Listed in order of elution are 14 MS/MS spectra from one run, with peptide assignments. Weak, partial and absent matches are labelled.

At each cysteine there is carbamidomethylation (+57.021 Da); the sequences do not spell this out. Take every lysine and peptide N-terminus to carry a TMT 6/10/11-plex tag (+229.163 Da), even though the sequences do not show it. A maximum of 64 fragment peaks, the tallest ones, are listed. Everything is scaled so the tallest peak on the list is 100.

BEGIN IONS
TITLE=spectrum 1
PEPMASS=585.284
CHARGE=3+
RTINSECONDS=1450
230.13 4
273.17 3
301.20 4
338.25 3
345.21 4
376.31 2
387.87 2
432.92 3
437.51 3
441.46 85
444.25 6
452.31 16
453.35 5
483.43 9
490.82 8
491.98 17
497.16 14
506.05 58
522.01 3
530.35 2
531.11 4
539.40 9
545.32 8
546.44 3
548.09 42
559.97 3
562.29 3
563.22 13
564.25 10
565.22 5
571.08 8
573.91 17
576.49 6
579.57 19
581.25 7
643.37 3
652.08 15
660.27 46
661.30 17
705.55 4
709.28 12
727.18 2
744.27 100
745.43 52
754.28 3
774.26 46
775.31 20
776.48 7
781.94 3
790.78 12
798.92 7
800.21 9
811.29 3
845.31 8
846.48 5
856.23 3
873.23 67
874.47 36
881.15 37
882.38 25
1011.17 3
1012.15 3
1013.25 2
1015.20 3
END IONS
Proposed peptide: DVTN[+0.9840]NVHYENYR
Reliability: highly likely
Other possibilities: none close
Backbone bonds with an ion: 11 of 11
Organism: Homo sapiens
Annotated peaks:
338.25 → y2
345.21 → b1
441.46 → y6(2+)
444.25 → b2
452.31 → y3
453.35 → y3 M+1
490.82 → y7(2+)
497.16 → b7-17(2+) or b7-18(2+)
506.05 → b7(2+)
545.32 → b3
546.44 → b3 M+1
548.09 → y8(2+)
563.22 → y4-18
579.57 → p-18(3+)
581.25 → y4
652.08 → b9(2+)
660.27 → b4
661.30 → b4 M+1
709.28 → b10(2+)
727.18 → y5-17
744.27 → y5
745.43 → y5 M+1
774.26 → b5
775.31 → b5 M+1
790.78 → b11(2+)
873.23 → b6
881.15 → y6

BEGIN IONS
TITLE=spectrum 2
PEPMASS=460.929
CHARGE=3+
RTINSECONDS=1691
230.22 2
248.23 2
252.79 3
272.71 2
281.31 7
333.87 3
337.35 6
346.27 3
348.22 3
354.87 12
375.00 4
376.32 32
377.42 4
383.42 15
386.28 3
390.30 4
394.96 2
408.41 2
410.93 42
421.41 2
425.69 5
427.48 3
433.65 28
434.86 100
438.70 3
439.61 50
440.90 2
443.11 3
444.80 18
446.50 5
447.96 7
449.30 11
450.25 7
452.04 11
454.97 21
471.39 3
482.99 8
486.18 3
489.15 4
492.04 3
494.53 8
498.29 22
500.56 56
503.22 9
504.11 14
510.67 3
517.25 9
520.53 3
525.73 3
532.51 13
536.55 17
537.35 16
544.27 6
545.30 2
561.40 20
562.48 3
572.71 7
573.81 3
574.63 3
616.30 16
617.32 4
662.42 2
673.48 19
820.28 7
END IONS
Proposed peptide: GVMVGM[+15.9949]GQK
Reliability: almost certain
Other possibilities: none close
Backbone bonds with an ion: 7 of 8
Specificity: one end was not made by the enzyme
Annotated peaks:
354.87 → y4(2+)
376.32 → y1
377.42 → y1 M+1
383.42 → y5(2+)
386.28 → b2
410.93 → b6(2+)
439.61 → b7(2+)
454.97 → p-18(3+)
494.53 → b8-18(2+)
498.29 → y7(2+)
503.22 → b8(2+)
504.11 → y2
517.25 → b3
561.40 → y3
562.48 → y3 M+1
616.30 → b4
617.32 → b4 M+1
673.48 → b5
820.28 → b6

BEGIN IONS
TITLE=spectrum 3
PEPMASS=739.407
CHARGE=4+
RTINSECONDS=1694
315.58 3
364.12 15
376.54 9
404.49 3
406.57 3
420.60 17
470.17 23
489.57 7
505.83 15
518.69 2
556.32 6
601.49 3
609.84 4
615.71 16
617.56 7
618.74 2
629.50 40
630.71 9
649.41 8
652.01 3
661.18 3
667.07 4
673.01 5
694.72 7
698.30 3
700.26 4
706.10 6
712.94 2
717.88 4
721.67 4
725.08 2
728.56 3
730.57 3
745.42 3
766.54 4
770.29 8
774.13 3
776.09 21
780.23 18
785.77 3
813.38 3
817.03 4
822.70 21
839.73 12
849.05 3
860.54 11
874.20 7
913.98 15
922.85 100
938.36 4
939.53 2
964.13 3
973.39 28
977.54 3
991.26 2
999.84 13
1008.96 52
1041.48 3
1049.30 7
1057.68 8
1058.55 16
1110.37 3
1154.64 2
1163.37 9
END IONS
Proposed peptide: SSPQPLVATPSQHHQQQQQQIK isolated at M+1
Reliability: about even
Other possibilities: SSPQPLVATPSQHHQQ[+0.9840]QQQQIK (less likely); SSPQPLVATPSQHHQ[+0.9840]QQQQQIK (less likely)
The 1 Da shift has two readings: isotope or deamidation.
Organism: Homo sapiens
Annotated peaks for the first candidate:
364.12 → b5(2+)
376.54 → y1
404.49 → b2
420.60 → b6(2+)
470.17 → b7(2+)
489.57 → y2
615.71 → y13(3+)
617.56 → y3
618.74 → y3 M+1
629.50 → b4
649.41 → y14(3+)
776.09 → y18(3+)
780.23 → b19(3+)
822.70 → b6-17 or b20(3+)
839.73 → b6
860.54 → b21(3+)
922.85 → y13(2+)
973.39 → y14(2+)
999.84 → y15-18(2+)
1008.96 → y15(2+)
1058.55 → y16(2+)
1163.37 → y18(2+)

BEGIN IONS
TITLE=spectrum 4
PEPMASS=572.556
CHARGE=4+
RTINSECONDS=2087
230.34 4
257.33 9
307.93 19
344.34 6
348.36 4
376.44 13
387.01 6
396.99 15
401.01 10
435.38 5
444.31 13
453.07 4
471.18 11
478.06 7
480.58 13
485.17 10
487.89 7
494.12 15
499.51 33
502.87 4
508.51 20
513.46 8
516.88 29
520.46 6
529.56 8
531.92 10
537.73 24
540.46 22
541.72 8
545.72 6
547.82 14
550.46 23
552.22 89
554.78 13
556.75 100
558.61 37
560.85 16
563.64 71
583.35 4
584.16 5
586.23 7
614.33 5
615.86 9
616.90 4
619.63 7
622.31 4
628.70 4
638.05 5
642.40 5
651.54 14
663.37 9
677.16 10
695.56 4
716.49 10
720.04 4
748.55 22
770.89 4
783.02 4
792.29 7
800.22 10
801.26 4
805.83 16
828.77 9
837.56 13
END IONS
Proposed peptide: NPVHN[+0.9840]GHALLM[+15.9949]QDTHK
Reliability: almost certain
Other possibilities: none close
Backbone bonds with an ion: 10 of 15
Organism: Homo sapiens
Annotated peaks:
257.33 → y2(2+)
307.93 → y3(2+)
344.34 → b1
376.44 → y1
396.99 → b5(2+)
480.58 → y10(3+)
499.51 → y11(3+)
513.46 → y2
537.73 → y12(3+)
540.46 → b3
558.61 → b13(3+)
614.33 → y3
615.86 → y8(2+)
651.54 → y9(2+)
720.04 → y10(2+)
748.55 → y11(2+)
792.29 → b5
805.83 → y12(2+)
837.56 → b13(2+)

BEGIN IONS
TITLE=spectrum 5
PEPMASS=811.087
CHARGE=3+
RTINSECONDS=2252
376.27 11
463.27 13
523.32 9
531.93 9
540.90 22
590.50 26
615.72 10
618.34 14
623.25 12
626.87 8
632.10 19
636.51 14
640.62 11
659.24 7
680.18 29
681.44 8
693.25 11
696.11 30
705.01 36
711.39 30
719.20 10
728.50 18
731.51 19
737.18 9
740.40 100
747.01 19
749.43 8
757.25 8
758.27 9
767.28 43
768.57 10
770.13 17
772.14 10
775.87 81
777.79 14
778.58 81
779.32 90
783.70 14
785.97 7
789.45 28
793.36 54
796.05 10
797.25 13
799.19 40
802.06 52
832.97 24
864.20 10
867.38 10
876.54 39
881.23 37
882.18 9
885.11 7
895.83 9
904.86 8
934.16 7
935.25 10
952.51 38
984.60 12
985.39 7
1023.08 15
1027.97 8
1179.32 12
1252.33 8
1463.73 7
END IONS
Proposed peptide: GHVLGN[+0.9840]GSQVTQAANSGCSK
Reliability: highly likely
Other possibilities: none close
Backbone bonds with an ion: 13 of 19
Organism: Homo sapiens
Annotated peaks:
376.27 → y1
463.27 → y2
523.32 → b3
540.90 → b9(2+)
590.50 → b10(2+)
618.34 → b4-18 or y10-17(2+)
623.25 → y3
626.87 → y10(2+)
640.62 → b11(2+)
680.18 → y4
693.25 → b5
705.01 → b12(2+)
740.40 → y12(2+) or b13(2+)
749.43 → y5-18
767.28 → y5
775.87 → b14(2+)
783.70 → y13(2+)
832.97 → b15(2+)
864.20 → y6-17
867.38 → b16-18(2+)
876.54 → b16(2+)
881.23 → y6
882.18 → y6 M+1
895.83 → b17-18(2+)
904.86 → b17(2+)
935.25 → y7-17 or b8-17
952.51 → y7 or b8
1179.32 → b10
1252.33 → y10

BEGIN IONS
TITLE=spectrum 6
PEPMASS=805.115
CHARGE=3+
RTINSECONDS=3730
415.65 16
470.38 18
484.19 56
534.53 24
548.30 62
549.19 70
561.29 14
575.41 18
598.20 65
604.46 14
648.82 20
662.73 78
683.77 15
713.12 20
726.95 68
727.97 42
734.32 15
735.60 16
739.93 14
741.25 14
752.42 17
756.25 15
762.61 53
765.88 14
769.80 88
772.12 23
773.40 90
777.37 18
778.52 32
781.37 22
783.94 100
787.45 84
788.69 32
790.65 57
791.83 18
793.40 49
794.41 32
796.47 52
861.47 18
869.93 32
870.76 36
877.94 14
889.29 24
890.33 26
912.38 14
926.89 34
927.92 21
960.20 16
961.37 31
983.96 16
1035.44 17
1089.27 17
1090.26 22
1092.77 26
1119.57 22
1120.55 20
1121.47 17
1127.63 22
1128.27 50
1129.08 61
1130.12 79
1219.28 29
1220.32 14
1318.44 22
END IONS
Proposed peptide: NKQHEVEEATNILTATR isolated at M+1
Reliability: almost certain
Other possibilities: none close
Backbone bonds with an ion: 8 of 16
Organism: Homo sapiens
Annotated peaks:
548.30 → b5(2+)
561.29 → y5
598.20 → b6(2+)
726.95 → b8(2+)
762.61 → b9(2+)
869.93 → b11(2+)
926.89 → b12(2+)
1035.44 → y16(2+)
1119.57 → b16(2+)

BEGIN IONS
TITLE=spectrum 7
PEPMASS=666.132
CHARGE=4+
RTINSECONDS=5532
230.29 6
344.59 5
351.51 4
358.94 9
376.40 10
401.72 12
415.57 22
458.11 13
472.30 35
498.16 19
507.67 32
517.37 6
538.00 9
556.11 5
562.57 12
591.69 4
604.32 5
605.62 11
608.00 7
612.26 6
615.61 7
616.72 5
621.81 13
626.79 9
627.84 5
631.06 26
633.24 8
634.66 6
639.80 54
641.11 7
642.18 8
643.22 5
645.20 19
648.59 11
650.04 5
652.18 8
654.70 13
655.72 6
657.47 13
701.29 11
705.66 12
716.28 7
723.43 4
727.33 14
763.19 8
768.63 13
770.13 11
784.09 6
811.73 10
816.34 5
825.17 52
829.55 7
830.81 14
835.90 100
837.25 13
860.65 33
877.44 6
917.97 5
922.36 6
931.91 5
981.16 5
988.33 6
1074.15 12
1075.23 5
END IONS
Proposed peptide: EKLIAPVAEEEATVPNNK with a sodium ion in place of a proton (+21.982 Da); the site is not settled
Reliability: highly likely
Other possibilities: none close
Organism: Homo sapiens
Annotated peaks:
358.94 → b2(2+)
376.40 → y1
415.57 → b3(2+)
472.30 → y2-18 or b4(2+)
507.67 → b5(2+)
556.11 → b6(2+)
562.57 → y8(2+)
604.32 → y3
605.62 → b7(2+)
626.79 → y9(2+)
641.11 → b8(2+)
701.29 → y4
705.66 → b9(2+)
716.28 → b2
727.33 → y11(2+)
768.63 → y17(3+)
770.13 → b10(2+)
825.17 → y13(2+)
829.55 → b3
860.65 → y14(2+)
981.16 → b14(2+)

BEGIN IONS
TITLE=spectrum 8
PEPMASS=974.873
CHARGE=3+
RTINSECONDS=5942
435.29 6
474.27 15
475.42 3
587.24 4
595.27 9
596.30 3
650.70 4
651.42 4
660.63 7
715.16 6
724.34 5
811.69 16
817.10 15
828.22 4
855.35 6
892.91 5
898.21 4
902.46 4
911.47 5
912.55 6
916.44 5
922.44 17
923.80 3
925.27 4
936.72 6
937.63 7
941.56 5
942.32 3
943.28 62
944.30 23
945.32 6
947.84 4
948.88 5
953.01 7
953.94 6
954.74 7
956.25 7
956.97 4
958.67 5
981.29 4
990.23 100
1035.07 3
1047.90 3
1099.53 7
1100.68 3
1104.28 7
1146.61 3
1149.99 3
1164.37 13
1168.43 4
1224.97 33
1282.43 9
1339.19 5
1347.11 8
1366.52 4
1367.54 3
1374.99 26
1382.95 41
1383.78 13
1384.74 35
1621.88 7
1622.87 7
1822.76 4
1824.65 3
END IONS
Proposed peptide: EDLQLDKPASGVKEEWYAR isolated at M+1
Reliability: almost certain
Other possibilities: none close
Backbone bonds with an ion: 10 of 18
Organism: Homo sapiens
Annotated peaks:
474.27 → b2
475.42 → b2 M+1
587.24 → b3
595.27 → y4
596.30 → y4 M+1
724.34 → y5
811.69 → y12(2+)
817.10 → y17(3+)
943.28 → b6
944.30 → b6 M+1
990.23 → y13(2+)
1035.07 → b13(2+)
1047.90 → y14(2+)
1099.53 → b14(2+)
1104.28 → y15(2+)
1164.37 → b15(2+)
1168.43 → y16(2+)
1224.97 → y17(2+)
1282.43 → y18(2+)
1621.88 → y12
1622.87 → y12 M+1

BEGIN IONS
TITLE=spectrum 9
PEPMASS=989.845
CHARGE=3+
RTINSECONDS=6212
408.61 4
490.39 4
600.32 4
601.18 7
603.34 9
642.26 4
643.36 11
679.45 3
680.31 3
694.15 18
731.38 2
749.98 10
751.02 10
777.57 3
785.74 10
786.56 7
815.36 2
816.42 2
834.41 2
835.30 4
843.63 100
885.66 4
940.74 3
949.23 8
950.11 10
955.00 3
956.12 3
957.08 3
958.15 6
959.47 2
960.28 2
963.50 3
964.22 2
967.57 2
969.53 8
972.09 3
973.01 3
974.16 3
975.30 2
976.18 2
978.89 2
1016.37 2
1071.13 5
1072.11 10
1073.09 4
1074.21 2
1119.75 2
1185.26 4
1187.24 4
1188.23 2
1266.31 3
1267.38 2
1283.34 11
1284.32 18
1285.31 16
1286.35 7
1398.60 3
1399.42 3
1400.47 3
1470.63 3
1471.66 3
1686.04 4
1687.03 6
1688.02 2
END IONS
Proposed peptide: KIDAAQNWLADPN[+0.9840]GGPEGEEQIR
Reliability: more likely than not
Other possibilities: KIDAAQN[+0.9840]WLADPNGGPEGEEQIR (less likely)
The fragments leave the site open.
Organism: Homo sapiens
Annotated peaks for the first candidate:
600.32 → b7(2+)
642.26 → y12(2+)
731.38 → y6
749.98 → b9(2+)
785.74 → b10(2+)
949.23 → b13(2+)
1283.34 → y12
1398.60 → y13
1399.42 → y13 M+1

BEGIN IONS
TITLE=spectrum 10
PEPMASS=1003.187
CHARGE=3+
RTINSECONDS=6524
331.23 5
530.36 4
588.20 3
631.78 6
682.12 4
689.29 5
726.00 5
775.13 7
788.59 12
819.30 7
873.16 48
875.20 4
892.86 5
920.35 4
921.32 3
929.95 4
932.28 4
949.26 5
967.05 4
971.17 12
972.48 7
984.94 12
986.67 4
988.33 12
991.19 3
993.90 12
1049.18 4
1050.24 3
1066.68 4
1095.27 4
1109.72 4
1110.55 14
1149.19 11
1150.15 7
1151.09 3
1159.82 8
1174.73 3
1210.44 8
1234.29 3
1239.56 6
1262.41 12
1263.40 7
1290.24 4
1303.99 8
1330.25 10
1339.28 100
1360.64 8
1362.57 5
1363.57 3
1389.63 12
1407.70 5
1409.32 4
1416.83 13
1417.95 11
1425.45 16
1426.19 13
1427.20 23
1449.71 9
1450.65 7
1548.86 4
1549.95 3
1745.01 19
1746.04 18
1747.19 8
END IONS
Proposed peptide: TPCTVSCN[+0.9840]IPVVSGKECEEIIR
Reliability: more likely than not
Other possibilities: TPCTVSCNIPVVSGKECEEIIR isolated at M+1 (less likely)
Organism: Homo sapiens
Annotated peaks for the first candidate:
331.23 → b1
530.36 → y4
588.20 → b3
682.12 → y9(2+)
689.29 → b4
775.13 → y11(2+)
788.59 → b5
819.30 → y6
873.16 → y13(2+)
1095.27 → b16(2+)
1110.55 → y17(2+)
1159.82 → y18(2+)
1210.44 → y19(2+)
1239.56 → b18(2+)
1303.99 → b19(2+)
1330.25 → y21-18(2+)
1339.28 → y21(2+)
1360.64 → b10
1362.57 → y9
1363.57 → y9 M+1
1449.71 → y10
1450.65 → y10 M+1
1548.86 → y11
1549.95 → y11 M+1
1745.01 → y13
1746.04 → y13 M+1

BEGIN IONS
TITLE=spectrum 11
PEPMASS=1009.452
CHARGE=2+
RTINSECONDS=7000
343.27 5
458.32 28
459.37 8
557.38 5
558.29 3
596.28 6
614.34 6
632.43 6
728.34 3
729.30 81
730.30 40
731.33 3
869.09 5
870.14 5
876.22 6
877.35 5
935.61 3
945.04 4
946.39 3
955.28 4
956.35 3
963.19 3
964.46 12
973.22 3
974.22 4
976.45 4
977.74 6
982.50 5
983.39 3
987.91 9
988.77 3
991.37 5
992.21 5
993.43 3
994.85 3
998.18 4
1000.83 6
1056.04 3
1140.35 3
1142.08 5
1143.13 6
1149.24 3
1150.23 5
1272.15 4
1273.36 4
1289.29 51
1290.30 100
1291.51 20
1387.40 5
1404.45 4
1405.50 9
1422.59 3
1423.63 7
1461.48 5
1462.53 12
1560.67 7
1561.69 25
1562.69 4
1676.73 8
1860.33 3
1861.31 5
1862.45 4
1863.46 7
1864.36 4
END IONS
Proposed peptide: LDVGN[+0.9840]FSWGSECCTR
Reliability: almost certain
Other possibilities: none close
Backbone bonds with an ion: 6 of 14
Organism: Homo sapiens
Annotated peaks:
343.27 → b1
458.32 → b2
459.37 → b2 M+1
557.38 → b3
614.34 → b4
729.30 → b5
730.30 → b5 M+1
946.39 → b7-17
1289.29 → y10
1387.40 → y11-17
1404.45 → y11
1405.50 → b11-17
1422.59 → b11
1461.48 → y12
1560.67 → y13

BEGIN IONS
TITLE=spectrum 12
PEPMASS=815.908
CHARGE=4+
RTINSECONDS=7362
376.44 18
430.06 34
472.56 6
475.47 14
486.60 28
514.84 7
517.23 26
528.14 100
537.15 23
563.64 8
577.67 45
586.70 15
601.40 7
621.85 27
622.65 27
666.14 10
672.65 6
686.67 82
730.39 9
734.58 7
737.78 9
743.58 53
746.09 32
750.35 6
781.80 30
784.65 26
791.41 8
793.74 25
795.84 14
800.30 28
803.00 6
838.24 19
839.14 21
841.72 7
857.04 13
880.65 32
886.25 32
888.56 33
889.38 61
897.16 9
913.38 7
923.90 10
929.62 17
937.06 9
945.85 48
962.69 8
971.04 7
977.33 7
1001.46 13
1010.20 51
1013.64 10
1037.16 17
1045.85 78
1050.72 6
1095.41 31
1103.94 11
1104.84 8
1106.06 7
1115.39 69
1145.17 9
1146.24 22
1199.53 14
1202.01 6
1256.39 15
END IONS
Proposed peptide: AYHEQLTVAEITNACFEPANQM[+15.9949]VK with a sodium ion in place of a proton (+21.982 Da) (unlocalised)
Reliability: highly likely
Other possibilities: none close
Organism: Homo sapiens
Annotated peaks:
376.44 → y1
430.06 → b5(2+)
475.47 → y2
486.60 → b6(2+)
537.15 → b7(2+)
586.70 → b8(2+)
601.40 → b3
621.85 → b9(2+)
666.14 → y9(2+)
686.67 → b10(2+)
730.39 → b4
746.09 → y10(2+)
750.35 → y4
784.65 → b12-18(2+)
793.74 → b12(2+)
838.24 → y12(2+)
886.25 → b14(2+)
889.38 → y13(2+)
945.85 → y14(2+)
1010.20 → y15(2+)
1045.85 → y16(2+)
1095.41 → y17(2+)
1115.39 → b17(2+)
1199.53 → b19(2+)
1202.01 → y19(2+)
1256.39 → b20(2+)

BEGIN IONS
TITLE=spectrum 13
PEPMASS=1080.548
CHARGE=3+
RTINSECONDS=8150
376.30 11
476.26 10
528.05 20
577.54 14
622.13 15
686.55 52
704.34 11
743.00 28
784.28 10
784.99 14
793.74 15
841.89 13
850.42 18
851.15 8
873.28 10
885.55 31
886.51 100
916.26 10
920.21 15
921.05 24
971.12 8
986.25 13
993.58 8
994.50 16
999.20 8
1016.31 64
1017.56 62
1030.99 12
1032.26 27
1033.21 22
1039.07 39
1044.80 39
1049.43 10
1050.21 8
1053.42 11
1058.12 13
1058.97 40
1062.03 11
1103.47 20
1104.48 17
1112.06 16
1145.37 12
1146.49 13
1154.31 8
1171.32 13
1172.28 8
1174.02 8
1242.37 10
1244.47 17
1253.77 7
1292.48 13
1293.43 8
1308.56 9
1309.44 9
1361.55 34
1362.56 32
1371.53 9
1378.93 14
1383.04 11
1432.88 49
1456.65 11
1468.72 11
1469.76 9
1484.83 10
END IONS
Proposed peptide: AYHEQLTVAEITNACFEPANQM[+15.9949]VK isolated at M+1
Reliability: more likely than not
Other possibilities: AYHEQLTVAEITN[+0.9840]ACFEPANQM[+15.9949]VK (less likely)
Annotated peaks for the first candidate:
376.30 → y1
622.13 → b9(2+) or y3
686.55 → b10(2+)
743.00 → b11(2+)
793.74 → b12(2+)
850.42 → b13(2+)
999.20 → y15(2+)
1308.56 → y9
1371.53 → b10
1383.04 → b22(2+)
1468.72 → y10
1484.83 → b11

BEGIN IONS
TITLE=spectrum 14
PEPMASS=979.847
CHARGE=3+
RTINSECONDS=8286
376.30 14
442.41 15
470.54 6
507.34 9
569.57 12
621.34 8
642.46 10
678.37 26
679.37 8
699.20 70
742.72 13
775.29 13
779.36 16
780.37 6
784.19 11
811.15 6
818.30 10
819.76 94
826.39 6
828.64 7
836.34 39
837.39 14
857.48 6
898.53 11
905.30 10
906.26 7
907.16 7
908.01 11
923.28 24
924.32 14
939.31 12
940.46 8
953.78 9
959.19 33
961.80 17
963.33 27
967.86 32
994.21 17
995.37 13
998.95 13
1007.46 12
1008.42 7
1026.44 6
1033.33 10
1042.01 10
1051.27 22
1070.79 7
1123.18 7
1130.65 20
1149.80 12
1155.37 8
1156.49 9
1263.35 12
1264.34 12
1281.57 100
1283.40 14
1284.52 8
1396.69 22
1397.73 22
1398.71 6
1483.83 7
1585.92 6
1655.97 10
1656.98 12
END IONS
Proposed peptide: VIPATDLSEQISTAGTEASGTGNMK isolated at M+1
Reliability: highly likely
Other possibilities: none close
Backbone bonds with an ion: 16 of 24
Organism: Homo sapiens
Annotated peaks:
376.30 → y1
442.41 → b2
507.34 → y2
621.34 → y3
642.46 → b10(2+)
678.37 → y4
679.37 → y4 M+1
699.20 → b11(2+)
742.72 → b12(2+)
779.36 → y5
780.37 → y5 M+1
818.30 → y6-18 or y15-18(2+)
819.76 → b14-18(2+)
826.39 → b6
828.64 → b14(2+)
836.34 → y6
837.39 → y6 M+1
898.53 → b16-18(2+)
905.30 → y7-18
906.26 → y7-18 M+1
923.28 → y7
924.32 → y7 M+1
939.31 → b7
940.46 → b7 M+1
994.21 → y8
995.37 → y8 M+1
1007.46 → b18(2+)
1026.44 → b8
1042.01 → b19-18(2+)
1051.27 → b19(2+)
1149.80 → b22-18(2+)
1281.57 → y11
1396.69 → b11
1397.73 → b11 M+1
1483.83 → b12
1655.97 → b14
1656.98 → b14 M+1

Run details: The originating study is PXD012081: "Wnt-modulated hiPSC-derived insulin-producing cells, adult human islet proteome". The sample originates from Homo sapiens. Cells and islets lysed, FASP digestion, TMT 11-plex labelling, offline basic pH reversed-phase fractionation into 12 fractions; nanoLC (Accucore C18, 2.5 h gradient) on Orbitrap Fusion with multi-notch SPS-MS3 quantification. Sample conditions: run type: fraction series; material: hiPSC-derived pancreatic endocrine cells and adult pancreatic islets (mixed in TMT pool); extract: basic pH reversed-phase peptide fraction. Peptides were produced with trypsin as the protease. The fragmentation method was CID, and the measurements were made on Orbitrap Fusion. Expect fragment mass errors of up to 0.5 m/z.